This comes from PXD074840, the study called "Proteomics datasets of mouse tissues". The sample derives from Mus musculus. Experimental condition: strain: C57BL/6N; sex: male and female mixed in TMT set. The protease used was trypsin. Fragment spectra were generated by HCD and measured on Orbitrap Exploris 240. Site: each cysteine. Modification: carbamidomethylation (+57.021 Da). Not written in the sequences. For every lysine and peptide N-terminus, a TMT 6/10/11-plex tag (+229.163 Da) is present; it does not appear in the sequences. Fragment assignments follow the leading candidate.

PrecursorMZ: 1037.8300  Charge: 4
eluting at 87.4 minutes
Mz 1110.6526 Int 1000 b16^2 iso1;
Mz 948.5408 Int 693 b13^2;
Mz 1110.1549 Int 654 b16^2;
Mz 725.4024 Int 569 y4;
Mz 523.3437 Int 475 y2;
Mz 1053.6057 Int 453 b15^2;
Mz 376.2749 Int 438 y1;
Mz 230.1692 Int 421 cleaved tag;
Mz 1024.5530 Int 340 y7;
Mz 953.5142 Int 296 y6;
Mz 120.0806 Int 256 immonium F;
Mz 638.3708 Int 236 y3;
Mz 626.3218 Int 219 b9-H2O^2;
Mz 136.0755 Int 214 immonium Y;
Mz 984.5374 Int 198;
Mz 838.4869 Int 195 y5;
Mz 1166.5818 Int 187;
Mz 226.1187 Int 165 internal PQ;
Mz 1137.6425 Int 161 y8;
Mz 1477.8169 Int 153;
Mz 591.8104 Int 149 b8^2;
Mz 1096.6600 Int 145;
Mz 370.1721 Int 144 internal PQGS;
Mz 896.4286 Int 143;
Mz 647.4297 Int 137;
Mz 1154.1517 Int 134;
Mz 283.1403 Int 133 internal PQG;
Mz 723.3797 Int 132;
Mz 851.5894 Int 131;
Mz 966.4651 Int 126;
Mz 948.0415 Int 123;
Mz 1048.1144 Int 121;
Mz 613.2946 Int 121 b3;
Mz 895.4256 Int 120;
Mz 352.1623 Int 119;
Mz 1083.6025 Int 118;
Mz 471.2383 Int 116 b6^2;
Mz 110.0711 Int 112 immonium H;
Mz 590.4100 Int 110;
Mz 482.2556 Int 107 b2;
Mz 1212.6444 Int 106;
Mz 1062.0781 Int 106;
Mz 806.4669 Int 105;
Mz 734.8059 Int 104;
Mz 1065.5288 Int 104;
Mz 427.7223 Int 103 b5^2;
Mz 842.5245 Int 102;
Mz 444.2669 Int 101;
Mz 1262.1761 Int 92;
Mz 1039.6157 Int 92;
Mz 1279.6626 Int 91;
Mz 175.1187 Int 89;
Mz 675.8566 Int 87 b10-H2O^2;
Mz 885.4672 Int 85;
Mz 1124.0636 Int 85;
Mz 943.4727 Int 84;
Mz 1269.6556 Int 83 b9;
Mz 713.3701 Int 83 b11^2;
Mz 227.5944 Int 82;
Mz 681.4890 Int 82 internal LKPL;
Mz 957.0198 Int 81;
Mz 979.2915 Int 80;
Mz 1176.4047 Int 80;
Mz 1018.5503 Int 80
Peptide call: DHMIQSLQSVGLKPLIPQGSYFLIADISDFK (99%)
Mods: only the fixed ones
Theoretical neutral mass: 4147.3000 Da
Precursor error: -2.2 ppm
Bond coverage: 18 of 30
Stretches of unproven order: D1-H2, I4-Q5, L7-Q8, V10-G11, L12-K13, P14-L15, P17-L23